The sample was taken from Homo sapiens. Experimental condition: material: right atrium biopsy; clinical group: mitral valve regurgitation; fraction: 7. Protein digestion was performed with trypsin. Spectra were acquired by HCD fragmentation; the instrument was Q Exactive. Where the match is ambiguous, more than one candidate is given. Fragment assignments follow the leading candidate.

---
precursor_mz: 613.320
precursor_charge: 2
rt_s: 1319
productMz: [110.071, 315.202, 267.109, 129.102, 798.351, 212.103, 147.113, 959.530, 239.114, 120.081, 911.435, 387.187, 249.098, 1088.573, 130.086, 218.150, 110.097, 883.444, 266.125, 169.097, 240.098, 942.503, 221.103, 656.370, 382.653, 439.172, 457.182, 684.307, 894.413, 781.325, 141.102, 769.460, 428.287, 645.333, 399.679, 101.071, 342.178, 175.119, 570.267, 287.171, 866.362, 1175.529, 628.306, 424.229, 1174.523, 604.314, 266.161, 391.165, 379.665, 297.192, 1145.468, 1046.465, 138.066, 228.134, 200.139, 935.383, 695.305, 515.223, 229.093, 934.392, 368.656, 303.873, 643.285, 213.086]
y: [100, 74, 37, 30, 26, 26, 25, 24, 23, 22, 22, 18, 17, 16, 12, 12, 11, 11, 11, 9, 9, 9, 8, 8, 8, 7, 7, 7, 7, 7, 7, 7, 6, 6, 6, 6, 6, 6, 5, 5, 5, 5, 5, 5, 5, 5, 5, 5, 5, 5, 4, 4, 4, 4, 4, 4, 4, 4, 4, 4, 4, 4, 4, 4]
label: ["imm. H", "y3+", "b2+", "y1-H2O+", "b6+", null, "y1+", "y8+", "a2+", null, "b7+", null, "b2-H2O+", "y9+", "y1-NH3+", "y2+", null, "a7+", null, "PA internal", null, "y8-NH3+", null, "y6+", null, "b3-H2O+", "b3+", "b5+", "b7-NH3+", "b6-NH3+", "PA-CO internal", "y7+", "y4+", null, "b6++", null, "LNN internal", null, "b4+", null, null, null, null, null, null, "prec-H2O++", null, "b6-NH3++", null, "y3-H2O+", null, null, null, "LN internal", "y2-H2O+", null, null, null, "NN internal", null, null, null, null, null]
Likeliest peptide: HEW[+3.9949]LNNLPAK, good, 90%
Elemental formula: C55H84N16O16
From protein: Myosin light chain kinase 3 (MYLK3, Q32MK0)